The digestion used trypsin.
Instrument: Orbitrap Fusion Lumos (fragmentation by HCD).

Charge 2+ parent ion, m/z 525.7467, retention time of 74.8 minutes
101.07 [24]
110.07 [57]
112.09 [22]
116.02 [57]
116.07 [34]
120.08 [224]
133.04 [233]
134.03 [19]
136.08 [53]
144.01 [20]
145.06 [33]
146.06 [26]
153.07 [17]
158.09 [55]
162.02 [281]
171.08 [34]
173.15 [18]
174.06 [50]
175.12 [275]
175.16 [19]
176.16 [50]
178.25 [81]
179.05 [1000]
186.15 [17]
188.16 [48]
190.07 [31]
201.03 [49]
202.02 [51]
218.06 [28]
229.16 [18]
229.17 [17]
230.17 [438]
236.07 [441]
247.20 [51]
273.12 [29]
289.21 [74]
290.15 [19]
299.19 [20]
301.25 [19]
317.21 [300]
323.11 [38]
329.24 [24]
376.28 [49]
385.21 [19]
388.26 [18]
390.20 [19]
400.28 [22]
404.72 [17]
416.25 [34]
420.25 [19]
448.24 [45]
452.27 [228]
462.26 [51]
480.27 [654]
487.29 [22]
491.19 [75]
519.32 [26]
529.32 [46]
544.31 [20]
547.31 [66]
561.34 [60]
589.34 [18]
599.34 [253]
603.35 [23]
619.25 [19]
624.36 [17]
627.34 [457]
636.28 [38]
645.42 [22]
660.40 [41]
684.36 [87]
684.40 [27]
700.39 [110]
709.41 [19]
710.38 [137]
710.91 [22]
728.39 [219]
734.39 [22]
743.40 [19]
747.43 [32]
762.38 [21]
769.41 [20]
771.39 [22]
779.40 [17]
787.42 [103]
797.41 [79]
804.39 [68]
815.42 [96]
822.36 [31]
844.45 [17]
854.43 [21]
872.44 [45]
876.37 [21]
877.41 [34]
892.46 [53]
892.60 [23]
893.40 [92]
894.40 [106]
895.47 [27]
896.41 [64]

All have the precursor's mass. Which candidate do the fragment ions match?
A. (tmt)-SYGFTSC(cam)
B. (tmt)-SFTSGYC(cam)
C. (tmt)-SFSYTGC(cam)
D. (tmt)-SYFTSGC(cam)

Answer: D
Matched b and y fragment ions: 5 for A, 3 for B, 5 for C and 9 for D.

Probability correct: 0.99
Assigned peaks: Imm-F = 120.08 | Imm-C(cam) = 133.04 | Imm-Y = 136.08 | internal-SG = 145.06 | y1 = 179.05 | y2-H2O = 218.06 | tag ion = 230.17 | y2 = 236.07 | a1 = 289.21 | b1 = 317.21 | y3 = 323.11 | a2 = 452.27 | b2-H2O = 462.26 | b2 = 480.27 | a3 = 599.34 | b3 = 627.34 | a4 = 700.39 | b4-H2O = 710.38 | b4 = 728.39 | a5 = 787.42 | b5-H2O = 797.41 | b5 = 815.42 | a6 = 844.45 | b6-H2O = 854.43 | b6 = 872.44